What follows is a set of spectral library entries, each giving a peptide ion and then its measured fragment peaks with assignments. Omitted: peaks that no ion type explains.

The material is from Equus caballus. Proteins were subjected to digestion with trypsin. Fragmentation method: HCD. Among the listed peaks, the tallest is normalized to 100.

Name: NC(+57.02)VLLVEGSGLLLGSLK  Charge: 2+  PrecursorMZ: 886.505
147.113 / 13 (y1)
185.165 / 6 (internal VL-CO)
199.180 / 5 (internal LL-CO)
201.123 / 7 (internal SL)
213.159 / 9 (internal VL)
227.176 / 7 (internal LL)
229.119 / 6 (internal VE)
232.112 / 7 (internal C(+57.02)V-CO)
247.086 / 9 (a2)
258.055 / 9 (b2-NH3)
258.145 / 5 (internal SGL)
260.106 / 7 (internal C(+57.02)V)
260.197 / 5 (y2)
275.081 / 92 (b2)
326.242 / 5 (internal VLL)
346.153 / 5 (a3)
347.230 / 8 (y3)
357.122 / 14 (b3-NH3)
371.230 / 5 (internal SGLL)
373.190 / 7 (internal C(+57.02)VL)
374.149 / 100 (b3)
404.251 / 34 (y4)
470.206 / 10 (b4-NH3)
487.233 / 33 (b4)
517.334 / 28 (y5)
583.295 / 5 (b5-NH3)
600.317 / 10 (b5)
630.419 / 18 (y6)
800.530 / 9 (y8)
944.580 / 33 (y10)
1055.618 / 7 (y11-H2O)
1073.620 / 39 (y11)
1172.690 / 31 (y12)
1285.773 / 23 (y13)
1398.866 / 13 (y14)
P(correct): 99%

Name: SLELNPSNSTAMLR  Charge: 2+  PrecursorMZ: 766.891
173.129 / 46 (a2)
175.119 / 14 (y1)
183.113 / 3 (b2-H2O)
185.093 / 3 (internal PS)
201.123 / 41 (b2)
215.139 / 10 (internal LE-CO)
225.124 / 6 (internal LE-H2O)
243.134 / 7 (internal LE)
312.155 / 3 (b3-H2O)
330.166 / 31 (b3)
419.245 / 2 (y3)
443.252 / 3 (b4)
490.280 / 3 (y4)
591.327 / 8 (y5)
678.364 / 8 (y6)
792.406 / 6 (y7)
879.436 / 13 (y8)
958.477 / 8 (y9-H2O)
959.469 / 8 (y9-NH3)
976.489 / 100 (y9)
1073.514 / 2 (y10-NH3)
1090.531 / 30 (y10)
1203.622 / 10 (y11)
P(correct): 99%